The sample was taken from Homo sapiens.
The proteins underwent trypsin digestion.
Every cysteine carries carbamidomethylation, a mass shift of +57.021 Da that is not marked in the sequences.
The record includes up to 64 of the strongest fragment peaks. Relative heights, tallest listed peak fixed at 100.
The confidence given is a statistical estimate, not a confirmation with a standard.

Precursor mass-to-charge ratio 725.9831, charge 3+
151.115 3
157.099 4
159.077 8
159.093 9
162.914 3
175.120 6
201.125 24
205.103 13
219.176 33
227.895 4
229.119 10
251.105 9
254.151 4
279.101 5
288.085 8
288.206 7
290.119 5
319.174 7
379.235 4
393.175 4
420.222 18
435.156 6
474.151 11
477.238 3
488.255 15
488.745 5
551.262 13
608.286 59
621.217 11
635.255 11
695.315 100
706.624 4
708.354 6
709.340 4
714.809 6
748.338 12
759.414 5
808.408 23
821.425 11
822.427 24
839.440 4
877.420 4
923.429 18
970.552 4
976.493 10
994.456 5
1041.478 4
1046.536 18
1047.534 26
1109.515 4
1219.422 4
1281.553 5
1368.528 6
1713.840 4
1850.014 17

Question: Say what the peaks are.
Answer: 175.120 (y_1 +R); 319.174 (y_3 +GS); 420.222 (y_4 +T); 551.262 (y_5 +M); 608.286 (y_6 +G); 695.315 (y_7 +S); 808.408 (y_8 +L); 923.429 (y_9 +D); 994.456 (y_10 +A); 1281.553 (y_13 +N[Deamidated]GD); 714.809 (y_14²⁺ +F); 290.119 (b_3 +TMG); 635.255 (b_6 +MVD); 748.338 (b_7 +I); 205.103 (a_2); 159.077 (internal TG); 201.125 (internal LS); 229.119 (internal DI); 288.085 (internal N[Deamidated]GD); 435.156 (internal FN[Deamidated]GD)

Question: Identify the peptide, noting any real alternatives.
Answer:
#1 TMGMVDIFN[Deamidated]GDADLSGMTGSR (95%)

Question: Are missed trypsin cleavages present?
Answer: Count: 0.

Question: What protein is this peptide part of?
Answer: Serpin B3 (SERPINB3, P29508), residues 301 to 321.

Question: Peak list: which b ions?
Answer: b3, b6 and b7.